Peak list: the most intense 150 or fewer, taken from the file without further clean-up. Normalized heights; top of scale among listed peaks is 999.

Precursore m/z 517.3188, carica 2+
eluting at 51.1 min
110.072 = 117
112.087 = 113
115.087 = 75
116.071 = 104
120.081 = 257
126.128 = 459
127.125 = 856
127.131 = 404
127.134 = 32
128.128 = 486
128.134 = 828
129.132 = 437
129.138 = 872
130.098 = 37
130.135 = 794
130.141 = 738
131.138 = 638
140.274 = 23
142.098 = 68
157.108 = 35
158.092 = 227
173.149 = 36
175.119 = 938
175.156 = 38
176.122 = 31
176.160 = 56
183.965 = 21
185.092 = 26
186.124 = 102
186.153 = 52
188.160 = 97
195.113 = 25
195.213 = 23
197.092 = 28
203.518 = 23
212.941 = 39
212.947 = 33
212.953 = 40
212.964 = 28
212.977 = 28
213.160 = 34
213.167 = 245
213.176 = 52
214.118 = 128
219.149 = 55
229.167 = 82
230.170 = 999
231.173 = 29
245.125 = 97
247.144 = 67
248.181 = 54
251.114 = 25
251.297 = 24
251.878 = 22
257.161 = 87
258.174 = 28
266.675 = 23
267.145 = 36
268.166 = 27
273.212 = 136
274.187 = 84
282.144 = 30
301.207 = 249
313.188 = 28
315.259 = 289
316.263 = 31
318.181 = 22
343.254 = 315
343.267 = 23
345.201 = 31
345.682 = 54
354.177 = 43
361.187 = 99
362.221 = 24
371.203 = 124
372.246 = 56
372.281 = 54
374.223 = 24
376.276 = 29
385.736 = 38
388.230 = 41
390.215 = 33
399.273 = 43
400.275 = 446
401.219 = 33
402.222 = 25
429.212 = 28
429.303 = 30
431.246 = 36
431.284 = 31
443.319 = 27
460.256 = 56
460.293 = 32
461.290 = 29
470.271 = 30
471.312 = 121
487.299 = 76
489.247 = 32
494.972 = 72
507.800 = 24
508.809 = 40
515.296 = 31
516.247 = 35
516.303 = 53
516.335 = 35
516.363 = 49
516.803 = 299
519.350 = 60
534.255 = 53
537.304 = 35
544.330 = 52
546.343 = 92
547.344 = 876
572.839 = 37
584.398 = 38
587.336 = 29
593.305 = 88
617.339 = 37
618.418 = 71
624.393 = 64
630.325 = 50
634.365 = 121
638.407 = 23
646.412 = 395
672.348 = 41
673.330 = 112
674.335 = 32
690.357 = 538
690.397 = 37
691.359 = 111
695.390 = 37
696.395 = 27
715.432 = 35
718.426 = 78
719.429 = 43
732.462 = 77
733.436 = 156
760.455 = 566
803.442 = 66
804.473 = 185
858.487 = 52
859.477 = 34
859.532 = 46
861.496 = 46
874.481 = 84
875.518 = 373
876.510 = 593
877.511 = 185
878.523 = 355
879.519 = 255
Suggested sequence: [+229.1629]-AVFVNVR
P(correct): 0.99
PTMs: a TMT 6/10/11-plex tag on the N-terminus | Protein's organism: Equus caballus | Observed mass: 1032.623 Da
Fragment annotation:
m/z 230.170: cleaved tag
m/z 175.119: y1
m/z 547.344: b3
m/z 129.138: reporter ion
m/z 127.125: reporter ion
m/z 128.134: reporter ion
m/z 130.135: reporter ion
m/z 130.141: reporter ion
m/z 131.138: reporter ion
m/z 760.455: b5
m/z 128.128: reporter ion
m/z 126.128: reporter ion
m/z 400.275: b2
m/z 129.132: reporter ion
m/z 127.131: reporter ion
m/z 646.412: b4
m/z 120.081: imm F
m/z 301.207: b1
m/z 158.092: y1-NH3
m/z 733.436: y6
m/z 273.212: a1
m/z 371.203: y3-NH3
m/z 634.365: y5
m/z 112.087: imm R-NH3
m/z 361.187: int FVN
m/z 257.161: y2-NH3
m/z 274.187: y2
m/z 732.462: a5
m/z 487.299: y4
m/z 618.418: a4
m/z 519.350: a3
m/z 460.256: int VFVN
m/z 372.281: a2
m/z 388.230: y3
m/z 508.809: p-NH3++
m/z 617.339: y5-NH3
m/z 157.108: y1-H2O
m/z 127.134: reporter ion
m/z 176.122: y1 13C
m/z 470.271: y4-NH3
m/z 231.173: cleaved tag 13C
m/z 313.188: int VNV

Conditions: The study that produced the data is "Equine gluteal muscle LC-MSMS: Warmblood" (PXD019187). Origin (species): Equus caballus. The sample: strain: Warmblood; material: gluteus medius muscle; mixed groups: myofibrillar myopathy and control horses in one TMT10 set; extract: RIPA buffer protein extract, tryptic peptides. Digestion protease: trypsin. Instrument of acquisition: Q Exactive HF.